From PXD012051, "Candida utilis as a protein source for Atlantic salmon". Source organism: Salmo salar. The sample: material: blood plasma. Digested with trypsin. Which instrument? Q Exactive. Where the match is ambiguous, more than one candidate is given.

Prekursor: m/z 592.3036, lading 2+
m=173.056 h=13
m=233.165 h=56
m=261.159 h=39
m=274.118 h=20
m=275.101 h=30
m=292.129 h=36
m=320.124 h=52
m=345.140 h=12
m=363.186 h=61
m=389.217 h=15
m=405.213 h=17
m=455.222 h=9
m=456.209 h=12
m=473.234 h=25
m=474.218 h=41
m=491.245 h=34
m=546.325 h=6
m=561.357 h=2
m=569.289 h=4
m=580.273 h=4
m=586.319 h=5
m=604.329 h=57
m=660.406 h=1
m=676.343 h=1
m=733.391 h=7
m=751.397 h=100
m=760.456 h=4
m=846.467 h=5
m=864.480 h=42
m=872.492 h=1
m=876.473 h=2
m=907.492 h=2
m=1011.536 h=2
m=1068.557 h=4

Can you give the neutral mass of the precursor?
Result 1182.593 Da; calc: (m/z − 1.00728) × 2.

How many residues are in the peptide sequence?
The peptide is 10 residues long.

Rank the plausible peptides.
N[Deamidated]GFLFIQTDK (confidence 99%)

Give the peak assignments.
751.397: y6
363.186: y3
604.329: y5
233.165: int. FL-CO
320.124: b3
864.480: y7
474.218: y4-NH3
261.159: int. FL
292.129: a3
491.245: y4
473.234: y4-H2O
389.217: int. FIQ
173.056: b2
345.140: int. QTD
733.391: y6-H2O
846.467: y7-H2O
586.319: y5-H2O
580.273: b5

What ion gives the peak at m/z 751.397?
The identity of the m/z 751.397 peak is y6: the last 6 residues (FIQTDK), charge 1+.

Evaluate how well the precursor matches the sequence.
+0.5 ppm, based on a calculated m/z of 592.3033.

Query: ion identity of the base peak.
The ion y6 gives the peak at m/z 751.397; it corresponds to the last 6 residues (FIQTDK), charge 1+.

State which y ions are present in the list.
y3, y4, y5, y6 and y7.